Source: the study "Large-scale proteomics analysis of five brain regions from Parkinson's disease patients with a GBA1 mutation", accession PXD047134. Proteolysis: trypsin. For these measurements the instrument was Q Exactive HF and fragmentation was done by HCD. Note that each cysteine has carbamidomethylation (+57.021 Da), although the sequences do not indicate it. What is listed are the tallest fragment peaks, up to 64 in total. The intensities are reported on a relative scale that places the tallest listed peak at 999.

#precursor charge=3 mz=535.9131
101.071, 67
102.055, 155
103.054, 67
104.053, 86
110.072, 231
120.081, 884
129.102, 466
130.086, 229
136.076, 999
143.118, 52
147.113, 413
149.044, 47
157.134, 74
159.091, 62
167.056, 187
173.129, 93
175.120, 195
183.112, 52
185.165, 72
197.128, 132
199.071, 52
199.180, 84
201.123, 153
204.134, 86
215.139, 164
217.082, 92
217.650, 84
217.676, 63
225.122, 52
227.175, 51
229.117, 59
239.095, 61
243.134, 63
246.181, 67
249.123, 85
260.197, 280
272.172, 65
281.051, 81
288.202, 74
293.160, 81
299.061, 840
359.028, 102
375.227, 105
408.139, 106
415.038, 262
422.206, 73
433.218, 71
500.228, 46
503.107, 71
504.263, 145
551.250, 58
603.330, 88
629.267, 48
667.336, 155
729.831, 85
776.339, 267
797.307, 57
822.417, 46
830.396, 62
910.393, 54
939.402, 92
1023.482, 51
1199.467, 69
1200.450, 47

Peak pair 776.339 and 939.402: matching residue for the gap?
Observed 163.063, residue mass 163.063, matched to tyrosine (Y).

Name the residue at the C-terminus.
K, that is, lysine.

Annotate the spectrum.
102.055 → imm. E
104.053 → imm. M
120.081 → imm. F
129.102 → y1-H2O
130.086 → y1-NH3
136.076 → imm. Y
147.113 → y1
201.123 → internal-DL-CO
229.117 → internal-DL
249.123 → a2
260.197 → y2
375.227 → y3
408.139 → internal-YED
433.218 → b3
500.228 → internal-RPMD
504.263 → y4
667.336 → y5
729.831 → y11²⁺
776.339 → b6
830.396 → y6
939.402 → b7

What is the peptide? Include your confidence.
FERPMDYYEDLK
Posterior probability: 99%

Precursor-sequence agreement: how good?
theoretical_mz=535.9133; error=-0.4 ppm.